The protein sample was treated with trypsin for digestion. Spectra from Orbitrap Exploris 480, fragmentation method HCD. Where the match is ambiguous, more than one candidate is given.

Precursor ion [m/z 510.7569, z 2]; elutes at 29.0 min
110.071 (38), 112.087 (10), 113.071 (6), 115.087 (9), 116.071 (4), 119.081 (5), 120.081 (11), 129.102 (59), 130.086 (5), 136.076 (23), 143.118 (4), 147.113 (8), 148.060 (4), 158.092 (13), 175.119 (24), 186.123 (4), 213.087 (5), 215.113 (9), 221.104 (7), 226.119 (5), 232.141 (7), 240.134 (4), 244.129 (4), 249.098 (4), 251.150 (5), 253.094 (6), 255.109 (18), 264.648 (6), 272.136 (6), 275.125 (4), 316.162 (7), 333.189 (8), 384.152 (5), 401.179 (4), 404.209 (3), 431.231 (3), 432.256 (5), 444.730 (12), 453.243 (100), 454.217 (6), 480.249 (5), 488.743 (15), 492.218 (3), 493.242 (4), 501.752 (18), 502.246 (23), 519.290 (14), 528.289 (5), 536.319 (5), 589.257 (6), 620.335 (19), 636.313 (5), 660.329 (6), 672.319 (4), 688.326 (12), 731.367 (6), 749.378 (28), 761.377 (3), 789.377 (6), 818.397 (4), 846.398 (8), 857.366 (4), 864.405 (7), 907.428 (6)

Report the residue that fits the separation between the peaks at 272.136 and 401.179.
Here the gap is 129.043, a match for glutamate (E) with its residue mass of 129.043.

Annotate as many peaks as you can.
y1 at 175.119; y2 at 232.141; y3 at 333.189; y4 at 432.256; y5 at 519.290; y6 at 620.335; y7 at 749.378; y8++ at 453.243; b2 at 272.136; b3 at 401.179; b5 at 589.257; b6 at 688.326; b7 at 789.377; b8 at 846.398; y1-NH3 at 158.092; y2-NH3 at 215.113; y3-NH3 at 316.162; y7-H2O at 731.367; y8-NH3++ at 444.730; b2-NH3 at 255.109; b3-NH3 at 384.152; a6 at 660.329; a7 at 761.377; a8 at 818.397; precursor-H2O++ at 501.752; precursor-NH3++ at 502.246; immonium R-NH3 at 112.087

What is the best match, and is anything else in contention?
DRETSVTGR (99%)

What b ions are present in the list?
b2, b3, b5, b6, b7 and b8.